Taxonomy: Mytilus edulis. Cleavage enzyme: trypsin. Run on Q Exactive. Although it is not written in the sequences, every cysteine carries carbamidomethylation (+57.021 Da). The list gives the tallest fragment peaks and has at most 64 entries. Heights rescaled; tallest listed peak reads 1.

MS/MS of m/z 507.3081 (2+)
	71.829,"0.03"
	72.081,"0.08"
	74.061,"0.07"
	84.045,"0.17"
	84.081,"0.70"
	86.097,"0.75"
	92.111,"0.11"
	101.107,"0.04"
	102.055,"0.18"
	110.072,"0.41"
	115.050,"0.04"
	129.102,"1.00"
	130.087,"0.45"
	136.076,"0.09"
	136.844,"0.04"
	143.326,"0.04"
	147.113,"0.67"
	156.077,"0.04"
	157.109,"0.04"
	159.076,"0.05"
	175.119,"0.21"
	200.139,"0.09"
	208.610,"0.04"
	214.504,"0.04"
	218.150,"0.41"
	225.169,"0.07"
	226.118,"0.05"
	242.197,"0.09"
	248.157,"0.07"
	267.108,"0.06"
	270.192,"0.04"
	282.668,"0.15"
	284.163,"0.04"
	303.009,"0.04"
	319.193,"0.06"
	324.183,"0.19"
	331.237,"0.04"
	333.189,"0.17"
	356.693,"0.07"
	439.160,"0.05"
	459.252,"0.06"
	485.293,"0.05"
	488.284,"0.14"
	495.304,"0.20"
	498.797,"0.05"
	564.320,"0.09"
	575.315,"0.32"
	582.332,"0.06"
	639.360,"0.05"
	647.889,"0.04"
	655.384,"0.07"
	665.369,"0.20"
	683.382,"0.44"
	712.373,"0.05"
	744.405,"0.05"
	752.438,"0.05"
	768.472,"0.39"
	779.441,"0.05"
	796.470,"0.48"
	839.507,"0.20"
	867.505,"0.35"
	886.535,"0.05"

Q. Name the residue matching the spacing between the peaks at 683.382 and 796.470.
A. It works out to 113.088, which fits leucine or isoleucine (L/I) (residue mass 113.084).

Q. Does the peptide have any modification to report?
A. No modifications to list.

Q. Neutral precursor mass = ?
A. First m/z − 1.00728, then × 2: 1012.602 Da.

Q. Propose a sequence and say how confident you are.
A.
  RIPQSTLAK (prob. 99%)

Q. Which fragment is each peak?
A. imm. T at 74.061; imm. Q-NH3 at 84.045; imm. K-NH3 at 84.081; imm. L/I at 86.097; imm. K at 101.107; y1-H2O at 129.102; y1-NH3 at 130.087; y1 at 147.113; y2-H2O at 200.139; y2 at 218.150; int. PQ at 226.118; a2 at 242.197; b4^2+ at 248.157; b2 at 270.192; b5-H2O^2+ at 282.668; y3 at 331.237; b6-H2O^2+ at 333.189; b4 at 495.304; parent-NH3^2+ at 498.797; b5-H2O at 564.320; b5 at 582.332; a6 at 655.384; b6-H2O at 665.369; b6 at 683.382; a7 at 768.472; b7-NH3 at 779.441; b7 at 796.470; y8-H2O at 839.507; b8 at 867.505

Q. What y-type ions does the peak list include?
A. y1, y2 and y3.